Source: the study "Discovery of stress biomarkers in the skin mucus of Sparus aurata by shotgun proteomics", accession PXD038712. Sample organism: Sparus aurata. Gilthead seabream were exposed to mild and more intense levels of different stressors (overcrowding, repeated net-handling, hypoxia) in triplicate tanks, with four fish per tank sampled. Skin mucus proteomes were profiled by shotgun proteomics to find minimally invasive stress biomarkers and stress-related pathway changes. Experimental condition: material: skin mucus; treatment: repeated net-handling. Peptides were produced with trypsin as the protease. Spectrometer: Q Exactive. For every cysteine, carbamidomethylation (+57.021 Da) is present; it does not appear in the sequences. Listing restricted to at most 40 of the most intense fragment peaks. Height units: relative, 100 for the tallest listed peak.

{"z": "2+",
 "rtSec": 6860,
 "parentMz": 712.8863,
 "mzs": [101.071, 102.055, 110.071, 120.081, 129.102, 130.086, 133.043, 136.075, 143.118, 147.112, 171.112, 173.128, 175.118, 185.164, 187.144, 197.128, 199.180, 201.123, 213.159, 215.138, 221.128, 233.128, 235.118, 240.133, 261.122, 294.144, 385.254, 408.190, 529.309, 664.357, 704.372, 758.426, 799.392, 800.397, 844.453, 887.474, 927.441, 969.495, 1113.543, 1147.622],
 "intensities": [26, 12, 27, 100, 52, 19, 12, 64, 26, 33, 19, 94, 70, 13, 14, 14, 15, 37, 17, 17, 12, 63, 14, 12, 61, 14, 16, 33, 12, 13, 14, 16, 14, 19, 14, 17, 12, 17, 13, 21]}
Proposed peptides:
* PYFLEAYRPIR (0.99)
Elemental formula: C69H101N17O16; Share of listed intensity explained: 46%; Taxon: Sparus aurata; Order taken from the database: L4-R8, P9-I10
Assignments: {"175.12": "y_1", "385.25": "y_3", "664.36": "y_10++", "261.12": "b_2", "408.19": "b_3", "758.43": "y_6-NH3", "887.47": "y_7-NH3", "1147.62": "y_9-NH3", "233.13": "a_2", "704.37": "precursor-NH3++", "102.06": "Imm-E", "120.08": "Imm-F", "136.08": "Imm-Y"}